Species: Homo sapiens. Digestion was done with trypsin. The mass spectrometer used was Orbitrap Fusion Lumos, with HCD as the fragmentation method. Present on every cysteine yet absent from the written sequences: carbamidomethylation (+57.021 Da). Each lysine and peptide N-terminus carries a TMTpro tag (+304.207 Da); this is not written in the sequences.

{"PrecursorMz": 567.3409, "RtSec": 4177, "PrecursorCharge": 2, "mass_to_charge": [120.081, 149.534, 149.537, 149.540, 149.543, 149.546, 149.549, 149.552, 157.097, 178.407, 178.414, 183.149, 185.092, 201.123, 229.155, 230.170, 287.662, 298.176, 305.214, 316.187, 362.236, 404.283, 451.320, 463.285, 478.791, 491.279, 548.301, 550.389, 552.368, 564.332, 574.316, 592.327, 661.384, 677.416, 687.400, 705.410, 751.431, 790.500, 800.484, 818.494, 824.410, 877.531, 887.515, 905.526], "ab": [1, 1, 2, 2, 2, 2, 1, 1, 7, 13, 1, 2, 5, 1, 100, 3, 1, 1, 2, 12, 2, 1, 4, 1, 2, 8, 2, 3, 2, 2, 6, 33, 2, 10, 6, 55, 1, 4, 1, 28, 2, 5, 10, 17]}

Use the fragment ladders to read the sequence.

In neutral form, the 2+ precursor at m/z 567.3409 has a mass of 1132.667 Da.

b series (read from the N-terminus; start 1.007, a proton):
b1 362.236: +361.229 = G with the terminal +304.21
b2 491.279: +129.043 = E
b3 592.327: +101.048 = T
b4 705.410: +113.083 = L/I
b5 818.494: +113.084 = L/I
b6 905.526: +87.032 = S
From: last b ion; to: whole peptide (MH+ - H2O); difference: 210.14 = a gap that may be L/I + P (this step gives no order)

Putting the steps together: GETLLS<210.14>. This is not a full sequence. Leu and Ile weigh the same, so both are written L.

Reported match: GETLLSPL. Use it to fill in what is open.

210.14 = PL (calculated 210.137)
Calculated mass 1132.666 Da; observed 1132.667 Da.

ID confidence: very strong
Matched peaks: 229.16 y2, 705.41 b4, 592.33 b3, 818.49 b5, 905.53 b6, 316.19 y3, 887.52 b6-H2O, 677.42 a4, 491.28 b2, 157.10 internal SP-CO, 574.32 b3-H2O, 687.40 b4-H2O, 185.09 internal SP, 877.53 a6, 790.50 a5, 564.33 a3, 362.24 b1, 305.21 intact tag, 463.29 a2, 298.18 y3-H2O, 201.12 internal LS, 800.48 b5-H2O